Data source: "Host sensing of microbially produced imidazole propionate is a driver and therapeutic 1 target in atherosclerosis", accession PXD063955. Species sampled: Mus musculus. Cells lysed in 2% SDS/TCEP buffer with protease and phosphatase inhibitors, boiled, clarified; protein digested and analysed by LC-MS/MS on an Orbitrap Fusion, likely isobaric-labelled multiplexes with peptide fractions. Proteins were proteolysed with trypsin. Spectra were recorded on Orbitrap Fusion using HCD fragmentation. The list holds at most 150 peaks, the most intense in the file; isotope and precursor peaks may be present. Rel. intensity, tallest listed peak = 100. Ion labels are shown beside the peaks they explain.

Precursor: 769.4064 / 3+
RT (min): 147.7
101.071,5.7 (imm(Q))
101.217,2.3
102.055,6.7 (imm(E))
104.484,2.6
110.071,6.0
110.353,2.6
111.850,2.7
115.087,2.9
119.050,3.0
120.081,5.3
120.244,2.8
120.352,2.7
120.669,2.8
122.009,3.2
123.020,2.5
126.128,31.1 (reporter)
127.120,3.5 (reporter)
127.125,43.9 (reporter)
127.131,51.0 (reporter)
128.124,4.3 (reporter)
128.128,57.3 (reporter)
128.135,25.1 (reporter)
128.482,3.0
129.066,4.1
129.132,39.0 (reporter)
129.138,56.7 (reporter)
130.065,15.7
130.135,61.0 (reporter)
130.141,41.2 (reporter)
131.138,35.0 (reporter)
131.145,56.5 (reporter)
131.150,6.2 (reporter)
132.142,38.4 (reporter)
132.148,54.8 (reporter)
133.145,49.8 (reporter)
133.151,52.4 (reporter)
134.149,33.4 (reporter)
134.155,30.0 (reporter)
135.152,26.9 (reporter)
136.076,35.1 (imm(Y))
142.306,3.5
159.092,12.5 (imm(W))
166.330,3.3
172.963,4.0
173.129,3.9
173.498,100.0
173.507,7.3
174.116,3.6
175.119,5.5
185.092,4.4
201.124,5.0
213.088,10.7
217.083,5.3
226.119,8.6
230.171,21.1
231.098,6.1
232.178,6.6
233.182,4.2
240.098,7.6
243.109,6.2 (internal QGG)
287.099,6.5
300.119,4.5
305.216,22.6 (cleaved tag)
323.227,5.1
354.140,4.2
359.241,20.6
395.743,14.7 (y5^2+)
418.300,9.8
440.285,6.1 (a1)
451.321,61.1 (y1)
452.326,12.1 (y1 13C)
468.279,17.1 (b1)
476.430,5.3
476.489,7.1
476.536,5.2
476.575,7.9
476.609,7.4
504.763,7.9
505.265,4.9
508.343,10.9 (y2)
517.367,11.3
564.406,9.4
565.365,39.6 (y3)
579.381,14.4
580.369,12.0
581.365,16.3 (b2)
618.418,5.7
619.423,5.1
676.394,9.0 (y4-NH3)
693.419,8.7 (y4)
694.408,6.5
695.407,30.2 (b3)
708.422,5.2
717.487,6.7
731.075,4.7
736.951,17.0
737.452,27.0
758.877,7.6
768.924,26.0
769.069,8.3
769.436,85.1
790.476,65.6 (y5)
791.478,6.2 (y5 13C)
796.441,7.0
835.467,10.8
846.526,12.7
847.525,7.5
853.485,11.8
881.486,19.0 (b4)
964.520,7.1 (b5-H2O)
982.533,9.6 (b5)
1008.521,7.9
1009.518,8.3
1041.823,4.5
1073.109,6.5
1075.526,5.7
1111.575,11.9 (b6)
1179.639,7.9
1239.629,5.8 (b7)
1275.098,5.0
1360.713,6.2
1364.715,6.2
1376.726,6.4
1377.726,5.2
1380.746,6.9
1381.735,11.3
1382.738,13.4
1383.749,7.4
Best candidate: [+304.2071]-YINWTEQNYPQGGK[+304.2071] 0.99
Modified residues: a TMTpro tag on the N-terminus and a TMTpro tag on K14 | Molecular formula: C93[13C]14H158N22[15N]4O30 | Explained intensity: 61% | Bonds covered: 12 of 13 | Protein: Mitotic checkpoint serine/threonine-protein kinase BUB1 beta (Bub1b, Q9Z1S0) | Position in protein: 75-88 | Organism: Mus musculus | Order not shown by the fragments: N8-Y9